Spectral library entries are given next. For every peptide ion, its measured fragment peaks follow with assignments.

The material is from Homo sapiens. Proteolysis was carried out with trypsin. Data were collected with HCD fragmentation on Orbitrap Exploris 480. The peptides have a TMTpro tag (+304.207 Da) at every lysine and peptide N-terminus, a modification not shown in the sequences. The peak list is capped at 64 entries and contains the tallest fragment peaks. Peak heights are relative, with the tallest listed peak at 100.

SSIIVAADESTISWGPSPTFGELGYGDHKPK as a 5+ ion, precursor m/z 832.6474
> (110.071 11%) = imm H
> (120.081 20%) = imm F
> (136.076 21%) = imm Y
> (152.057 6%)
> (155.082 12%) = int. GP
> (159.092 27%) = imm W
> (167.082 6%) = int. PS-H2O
> (169.134 6%)
> (171.113 11%) = int. VA
> (175.119 10%)
> (181.098 6%) = int. PT-H2O
> (183.149 9%)
> (185.092 11%) = int. PS
> (187.071 10%) = int. AD
> (199.108 6%) = int. PT
> (211.144 9%)
> (212.103 6%)
> (230.171 21%)
> (233.181 7%)
> (242.114 9%) = int. GPS
> (245.077 15%) = int. DE
> (246.124 9%)
> (258.109 18%) = int. AAD
> (268.166 7%)
> (305.215 22%) = cleaved tag
> (316.115 7%) = int. ADE
> (353.227 14%)
> (357.177 9%) = int. VAAD
> (388.288 24%)
> (402.761 48%)
> (438.280 41%)
> (451.320 31%) = y(1)
> (473.799 17%)
> (548.373 56%) = y(2)
> (559.370 16%) = y(4)²⁺
> (564.368 6%) = a(3)
> (564.404 6%)
> (566.800 7%)
> (567.302 9%)
> (592.363 50%) = b(3)
> (637.384 12%)
> (645.395 10%) = y(6)²⁺
> (705.390 7%)
> (705.447 100%) = b(4)
> (718.732 17%) = y(14)³⁺
> (719.067 25%) = y(14)³⁺ 13C
> (750.467 11%)
> (755.437 21%) = y(8)²⁺
> (766.442 30%)
> (780.094 7%) = y(16)³⁺
> (804.515 55%) = b(5)
> (811.978 12%) = y(9)²⁺
> (875.552 28%) = b(6)
> (905.011 22%) = y(11)²⁺
> (934.500 6%)
> (946.590 17%) = b(7)
> (960.606 21%)
> (978.546 14%) = y(12)²⁺
> (1033.598 8%)
> (1061.622 9%) = b(8)
> (1077.591 15%) = y(14)²⁺
> (1169.642 6%) = y(16)²⁺
> (1190.659 7%) = b(9)
> (1199.153 7%)
Probability correct: 99%

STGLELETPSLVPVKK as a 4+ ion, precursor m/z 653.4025
> (110.071 31%)
> (116.071 3%)
> (120.081 23%)
> (136.076 15%)
> (157.097 9%) = int. PS-CO
> (159.092 6%)
> (167.082 20%) = int. PS-H2O
> (169.134 4%) = int. VP-CO
> (171.113 3%) = int. GL
> (175.119 25%)
> (185.092 22%) = int. PS
> (197.129 7%) = int. VP
> (199.108 4%) = int. TP
> (201.123 6%) = int. SL
> (213.087 7%)
> (215.139 6%) = int. LE-CO
> (225.124 4%) = int. LE-H2O
> (230.170 18%)
> (232.177 3%)
> (233.181 8%)
> (243.134 12%) = int. LE
> (268.129 5%)
> (280.166 23%) = int. PSL-H2O
> (298.176 26%) = int. PSL
> (305.215 19%) = cleaved tag
> (322.188 12%)
> (323.225 8%)
> (369.250 9%)
> (376.252 4%)
> (388.289 13%)
> (392.246 9%) = b(1)
> (396.725 4%)
> (418.298 5%)
> (442.315 8%) = y(2)²⁺
> (451.320 31%) = y(1)
> (452.283 4%)
> (453.266 4%)
> (493.295 5%) = b(2)
> (539.874 6%)
> (540.375 87%) = y(4)²⁺
> (550.316 37%) = b(3)
> (589.910 13%) = y(5)²⁺
> (629.431 6%) = int. PVK
> (635.408 9%) = a(4)
> (663.400 37%) = b(4)
> (680.394 4%)
> (728.505 4%)
> (738.494 8%) = y(8)²⁺
> (764.449 9%) = a(5)
> (791.435 5%)
> (792.442 100%) = b(5)
> (883.621 4%) = y(2)
> (905.527 16%) = b(6)
> (918.607 8%)
> (919.608 14%)
> (922.618 9%)
> (923.621 10%)
> (924.625 18%)
> (1034.568 16%) = b(7)
> (1079.743 22%) = y(4)
> (1135.620 5%) = b(8)
> (1145.637 7%)
> (1149.650 5%)
> (1150.654 7%)
Probability correct: 99%